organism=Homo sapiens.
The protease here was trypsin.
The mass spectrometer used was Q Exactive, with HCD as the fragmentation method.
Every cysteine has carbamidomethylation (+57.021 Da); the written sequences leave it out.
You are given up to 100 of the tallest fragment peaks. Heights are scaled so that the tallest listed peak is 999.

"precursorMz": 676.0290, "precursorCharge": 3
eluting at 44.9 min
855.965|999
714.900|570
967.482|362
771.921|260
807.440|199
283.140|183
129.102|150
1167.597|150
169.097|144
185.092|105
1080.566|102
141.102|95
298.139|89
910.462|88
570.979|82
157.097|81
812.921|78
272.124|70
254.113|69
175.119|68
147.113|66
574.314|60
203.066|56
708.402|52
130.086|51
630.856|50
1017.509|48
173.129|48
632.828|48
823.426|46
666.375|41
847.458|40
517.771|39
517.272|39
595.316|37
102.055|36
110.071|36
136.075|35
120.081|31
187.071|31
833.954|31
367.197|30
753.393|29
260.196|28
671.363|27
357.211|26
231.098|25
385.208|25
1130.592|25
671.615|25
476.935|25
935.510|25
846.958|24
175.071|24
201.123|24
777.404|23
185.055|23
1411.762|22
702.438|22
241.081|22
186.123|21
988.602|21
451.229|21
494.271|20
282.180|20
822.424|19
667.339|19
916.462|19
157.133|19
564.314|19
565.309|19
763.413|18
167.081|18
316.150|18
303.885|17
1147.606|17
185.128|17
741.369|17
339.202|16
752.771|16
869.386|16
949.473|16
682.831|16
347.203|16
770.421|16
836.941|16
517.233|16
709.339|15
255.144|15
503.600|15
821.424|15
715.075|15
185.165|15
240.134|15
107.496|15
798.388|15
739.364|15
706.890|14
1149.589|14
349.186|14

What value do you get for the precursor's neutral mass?
Take the m/z, subtract 1.00728, multiply what remains by 3, and you get 2025.065 Da.

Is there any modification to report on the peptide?
The answer is no.

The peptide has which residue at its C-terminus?
Arginine, i.e. R.

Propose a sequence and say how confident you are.
DSIPANPALLTYPRPGTSR [high, 99%]

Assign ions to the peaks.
{"y1": 175.119, "y5": 517.272, "y7": 770.421, "y9++": 517.771, "y10++": 574.314, "y11++": 630.856, "y12++": 666.375, "y13++": 714.900, "y14++": 771.921, "y15++": 807.440, "y16++": 855.965, "y16+++": 570.979, "b2": 203.066, "b3": 316.150, "y7-NH3": 753.393, "y8-NH3": 916.462, "y9-NH3": 1017.509, "y10-NH3": 1130.592, "y10-H2O++": 565.309, "y13-NH3": 1411.762, "y14-NH3++": 763.413, "y16-H2O++": 846.958, "y16-NH3++": 847.458, "b2-H2O": 185.055, "b3-H2O": 298.139, "a2": 175.071, "internal PA-CO": 141.102, "internal AL-CO": 157.133, "internal PA": 169.097, "internal SI-CO": 173.129, "internal AL": 185.128, "internal SI": 201.123, "internal IPA": 282.180, "internal PAN": 283.140, "internal PANPA": 451.229, "internal PANPAL": 564.314, "imm(Y)": 136.075}